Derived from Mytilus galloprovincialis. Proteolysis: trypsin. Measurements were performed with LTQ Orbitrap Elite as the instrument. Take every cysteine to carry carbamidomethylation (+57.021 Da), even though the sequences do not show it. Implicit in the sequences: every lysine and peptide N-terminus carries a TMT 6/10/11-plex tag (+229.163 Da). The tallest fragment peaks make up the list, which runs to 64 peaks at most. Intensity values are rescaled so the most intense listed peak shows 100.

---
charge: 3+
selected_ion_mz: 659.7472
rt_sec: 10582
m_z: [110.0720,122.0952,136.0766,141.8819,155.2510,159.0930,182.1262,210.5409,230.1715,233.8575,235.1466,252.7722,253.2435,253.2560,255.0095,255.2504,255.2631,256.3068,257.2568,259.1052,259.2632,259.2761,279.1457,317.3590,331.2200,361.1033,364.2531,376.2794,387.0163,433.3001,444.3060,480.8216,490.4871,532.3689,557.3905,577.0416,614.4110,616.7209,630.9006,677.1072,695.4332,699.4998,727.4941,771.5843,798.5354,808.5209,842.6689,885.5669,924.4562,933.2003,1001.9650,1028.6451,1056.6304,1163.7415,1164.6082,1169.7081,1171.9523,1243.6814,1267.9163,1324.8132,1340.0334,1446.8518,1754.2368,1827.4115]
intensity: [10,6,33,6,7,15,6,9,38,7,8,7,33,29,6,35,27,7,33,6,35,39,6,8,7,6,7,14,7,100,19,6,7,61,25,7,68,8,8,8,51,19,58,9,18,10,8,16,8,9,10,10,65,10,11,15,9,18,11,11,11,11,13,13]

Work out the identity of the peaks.
y1 +K (376.2794), y2 +G (433.3001), y3 +V (532.3689), y4 +Y (695.4332), y5 +L (808.5209), b1 +T (331.2200), b2 +L (444.3060), b3 +L (557.3905), b4 +G (614.4110), b5 +L (727.4941), b6 +A (798.5354), b7 +S (885.5669), b10 +GGG (1056.6304), b11 +L (1169.7081), a5 (699.4998), int(SGGG) (259.1052), imm(Y) (136.0766), intact tag (230.1715)

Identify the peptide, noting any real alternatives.
1. TLLGLASGGGLLYVGK (confident, 99%)

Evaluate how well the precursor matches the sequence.
That is an error of +6.2 ppm, since the calculated m/z is 659.7431.